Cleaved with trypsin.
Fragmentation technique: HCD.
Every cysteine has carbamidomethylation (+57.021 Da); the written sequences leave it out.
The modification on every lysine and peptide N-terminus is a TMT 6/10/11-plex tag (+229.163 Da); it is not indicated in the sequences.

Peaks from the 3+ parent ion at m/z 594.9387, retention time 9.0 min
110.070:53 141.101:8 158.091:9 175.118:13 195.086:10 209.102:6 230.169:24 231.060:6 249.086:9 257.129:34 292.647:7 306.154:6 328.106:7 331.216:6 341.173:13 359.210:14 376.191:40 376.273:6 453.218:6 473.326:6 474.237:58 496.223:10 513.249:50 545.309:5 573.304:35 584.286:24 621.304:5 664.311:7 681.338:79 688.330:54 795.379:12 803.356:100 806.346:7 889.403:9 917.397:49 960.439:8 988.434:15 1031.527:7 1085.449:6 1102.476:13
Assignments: {"b(5)": 803.356, "y(7)": 681.338, "b(2)": 474.237, "b(4)": 688.330, "immonium H": 110.070, "y(5)": 513.249, "b(6)": 917.397, "y(4)": 376.191, "b(3)": 573.304, "y(5)(2+)": 257.129, "cleaved tag": 230.169, "y(6)": 584.286, "b(7)": 988.434, "b(1)": 359.210, "y(7)(2+)": 341.173, "y(1)": 175.118, "b(8)": 1102.476, "y(8)": 795.379, "y(5)-NH3": 496.223, "int. HG": 195.086, "y(1)-NH3": 158.091, "a(6)": 889.403, "a(7)": 960.439, "y(7)-NH3": 664.311, "y(6)(2+)": 292.647, "int. AH": 209.102, "a(1)": 331.216, "int. DD": 231.060, "b(8)-NH3": 1085.449, "int. PAH": 306.154, "a(3)": 545.309}
Top hit: EDVDDNANPAHGSGR (confidence 99%)
Modified residues: only the fixed ones | Calculated monoisotopic mass: 1781.8132 Da | Cleavages seen: 12 of 14